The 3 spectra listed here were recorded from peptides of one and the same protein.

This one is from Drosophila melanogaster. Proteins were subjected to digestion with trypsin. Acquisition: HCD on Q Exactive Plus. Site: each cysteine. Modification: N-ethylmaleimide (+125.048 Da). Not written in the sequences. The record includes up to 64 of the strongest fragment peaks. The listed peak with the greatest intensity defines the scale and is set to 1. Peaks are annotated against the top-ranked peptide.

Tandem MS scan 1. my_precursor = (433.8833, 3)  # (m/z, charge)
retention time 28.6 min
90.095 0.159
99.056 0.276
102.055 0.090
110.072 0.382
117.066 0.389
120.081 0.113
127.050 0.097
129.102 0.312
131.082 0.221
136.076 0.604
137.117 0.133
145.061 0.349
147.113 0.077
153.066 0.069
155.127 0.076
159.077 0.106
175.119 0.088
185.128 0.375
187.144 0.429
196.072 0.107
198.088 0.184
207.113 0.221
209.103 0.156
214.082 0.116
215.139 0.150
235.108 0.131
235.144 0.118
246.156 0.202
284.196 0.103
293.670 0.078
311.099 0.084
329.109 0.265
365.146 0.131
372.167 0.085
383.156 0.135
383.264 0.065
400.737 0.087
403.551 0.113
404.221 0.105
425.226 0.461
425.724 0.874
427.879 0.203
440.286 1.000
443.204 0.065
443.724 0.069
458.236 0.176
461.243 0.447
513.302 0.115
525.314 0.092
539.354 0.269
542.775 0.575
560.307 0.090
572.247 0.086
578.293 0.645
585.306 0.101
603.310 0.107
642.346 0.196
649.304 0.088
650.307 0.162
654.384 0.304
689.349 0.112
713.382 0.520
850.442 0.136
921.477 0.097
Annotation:
- E immonium, 102.055
- H immonium, 110.072
- a2, 117.066
- b2-H2O, 127.050
- int. SA-CO, 131.082
- Y immonium, 136.076
- b2, 145.061
- int. SA, 159.077
- y1, 185.128
- int. TL-CO, 187.144
- b3-H2O, 198.088
- int. AY-CO, 207.113
- int. AH, 209.103
- int. TL, 215.139
- int. AY, 235.108
- int. YAH, 372.167
- y7^2, 425.724
- precursor-H2O^3, 427.879
- int. AYAH, 443.204
- y8^2, 461.243
- y4, 513.302
- y9^2, 542.775
- y10^2, 578.293
- y5, 642.346
- y6, 713.382
- y7, 850.442
- y8, 921.477
Possible identities:
* GSAYAHAENTLR(+10), confident

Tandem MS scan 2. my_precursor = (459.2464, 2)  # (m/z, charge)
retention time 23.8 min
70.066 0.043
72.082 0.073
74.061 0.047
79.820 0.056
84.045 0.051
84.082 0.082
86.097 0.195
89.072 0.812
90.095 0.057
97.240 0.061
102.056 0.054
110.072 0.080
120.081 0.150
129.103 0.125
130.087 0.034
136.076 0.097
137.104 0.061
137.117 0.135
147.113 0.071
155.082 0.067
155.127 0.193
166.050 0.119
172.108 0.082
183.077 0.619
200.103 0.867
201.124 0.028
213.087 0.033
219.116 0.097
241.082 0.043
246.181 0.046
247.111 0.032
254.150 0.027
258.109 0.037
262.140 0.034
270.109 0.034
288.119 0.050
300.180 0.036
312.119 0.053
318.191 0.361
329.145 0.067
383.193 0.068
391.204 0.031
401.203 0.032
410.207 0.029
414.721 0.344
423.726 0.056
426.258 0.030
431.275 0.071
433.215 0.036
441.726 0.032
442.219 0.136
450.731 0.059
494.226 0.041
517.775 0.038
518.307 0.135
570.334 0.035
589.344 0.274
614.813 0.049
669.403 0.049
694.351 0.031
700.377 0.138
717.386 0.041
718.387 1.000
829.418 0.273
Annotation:
- E-H2O immonium, 84.045
- L/I immonium, 86.097
- E immonium, 102.056
- Y immonium, 136.076
- y1-H2O, 137.117
- y1, 155.127
- a2, 172.108
- b2-NH3, 183.077
- b2, 200.103
- int. SI, 201.124
- int. QE, 258.109
- int. EAS-H2O, 270.109
- int. EAS, 288.119
- y2-H2O, 300.180
- b3-NH3, 312.119
- y2, 318.191
- b3, 329.145
- int. EASI, 401.203
- y7-H2O^2, 414.721
- y7^2, 423.726
- y3, 431.275
- precursor-NH3^2, 450.731
- y4, 518.307
- y5, 589.344
- y6-H2O, 700.377
- y6, 718.387
- y7-NH3, 829.418
Possible identities:
* AQEASIYK(+8), confident

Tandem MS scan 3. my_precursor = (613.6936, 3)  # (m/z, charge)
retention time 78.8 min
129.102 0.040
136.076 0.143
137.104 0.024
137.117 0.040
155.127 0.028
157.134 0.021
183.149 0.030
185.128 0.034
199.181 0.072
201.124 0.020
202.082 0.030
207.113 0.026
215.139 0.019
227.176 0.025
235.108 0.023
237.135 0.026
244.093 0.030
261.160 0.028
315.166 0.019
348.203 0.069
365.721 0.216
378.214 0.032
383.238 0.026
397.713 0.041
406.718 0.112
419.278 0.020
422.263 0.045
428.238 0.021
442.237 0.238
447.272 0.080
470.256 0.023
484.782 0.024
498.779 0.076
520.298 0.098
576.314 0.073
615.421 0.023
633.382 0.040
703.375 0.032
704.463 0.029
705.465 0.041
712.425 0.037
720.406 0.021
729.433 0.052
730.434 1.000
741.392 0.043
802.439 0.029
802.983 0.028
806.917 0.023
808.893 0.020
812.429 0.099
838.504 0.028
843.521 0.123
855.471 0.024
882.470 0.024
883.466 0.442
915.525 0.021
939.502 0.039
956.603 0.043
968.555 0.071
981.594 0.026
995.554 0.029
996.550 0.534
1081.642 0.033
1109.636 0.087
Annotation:
- Y immonium, 136.076
- y1-H2O, 137.117
- y1, 155.127
- int. AL-CO, 157.134
- int. AL, 185.128
- int. LI-CO, 199.181
- a2, 207.113
- int. LI, 227.176
- b2, 235.108
- int. HV, 237.135
- int. ATAA, 315.166
- int. PLH, 348.203
- y6^2, 365.721
- y3, 383.238
- b8-H2O^2, 397.713
- b8^2, 406.718
- y7^2, 422.263
- b9^2, 442.237
- int. PLHV, 447.272
- b10^2, 498.779
- y4, 520.298
- int. PLHVE, 576.314
- y5, 633.382
- y6-H2O, 712.425
- b14-NH3^2, 720.406
- y6, 730.434
- b7, 741.392
- y15^2, 802.983
- b8, 812.429
- y16^2, 838.504
- y7, 843.521
- a9, 855.471
- b9, 883.466
- y8, 956.603
- a10, 968.555
- b10, 996.550
- y10-NH3, 1081.642
- b11, 1109.636
Possible identities:
* YAAR(+10)PATAALIPLHVEK(+8), confident

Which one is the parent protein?
2-hydroxyacyl-CoA lyase (Hacl, Q7K3B7).

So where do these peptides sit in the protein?
YAARPATAALIPLHVEK (127-143), AQEASIYK (169-176), GSAYAHAENTLR (213-224).

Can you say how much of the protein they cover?
37 of the 568 residues, or 7%.